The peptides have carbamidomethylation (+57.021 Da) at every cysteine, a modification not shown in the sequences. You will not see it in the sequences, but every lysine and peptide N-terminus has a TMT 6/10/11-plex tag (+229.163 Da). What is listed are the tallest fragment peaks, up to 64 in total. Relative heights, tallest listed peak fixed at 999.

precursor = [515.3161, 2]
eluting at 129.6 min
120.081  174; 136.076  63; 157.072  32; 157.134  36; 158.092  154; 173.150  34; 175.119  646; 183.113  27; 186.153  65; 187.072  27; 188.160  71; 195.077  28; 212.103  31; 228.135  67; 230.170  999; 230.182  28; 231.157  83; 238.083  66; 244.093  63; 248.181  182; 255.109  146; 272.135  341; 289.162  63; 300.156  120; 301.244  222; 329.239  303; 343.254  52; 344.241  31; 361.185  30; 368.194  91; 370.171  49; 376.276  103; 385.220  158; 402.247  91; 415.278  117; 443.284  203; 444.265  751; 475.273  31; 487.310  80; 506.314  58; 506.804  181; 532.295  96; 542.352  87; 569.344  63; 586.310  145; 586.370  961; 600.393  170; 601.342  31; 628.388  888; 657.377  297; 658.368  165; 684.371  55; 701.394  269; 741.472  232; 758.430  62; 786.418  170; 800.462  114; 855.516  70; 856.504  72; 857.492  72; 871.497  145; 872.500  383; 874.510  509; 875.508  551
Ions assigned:
y1 +R	175.119
y2 +N	289.162
y3 +L	402.247
y5 +AI	586.370
y6 +D	701.394
b1 +V	329.239
b2 +D	444.265
b4 +AI	628.388
b5 +L	741.472
b6 +N	855.516
y1-NH3	158.092
y2-NH3	272.135
y3-NH3	385.220
y5-NH3	569.344
y6-NH3	684.371
a1	301.244
a3	487.310
a4	600.393
precursor-H2O 2+	506.314
precursor-NH3 2+	506.804
int DA	187.072
int LN	228.135
int DAI	300.156
cleaved tag	230.170
Putative peptide: VDAILNR
ID confidence: 90%
Modifications: only the fixed ones | Formula: C42[13C]4H81N12[15N]O13 | Monoisotopic mass: 1028.6181 Da | Precursor mass error: -0.5 ppm | Bonds covered: 5 of 6 | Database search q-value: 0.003 | Protein match: Collagen alpha-3(VI) chain (COL6A3, P12111) | Position in protein: 1862-1868 | Protein's organism: Homo sapiens | Order not fixed by the main ion series: A3-I4

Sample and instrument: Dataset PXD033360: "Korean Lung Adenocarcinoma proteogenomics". Sample origin: Homo sapiens. Proteins were cut into peptides with trypsin. Instrument: Q Exactive; fragmentation: HCD.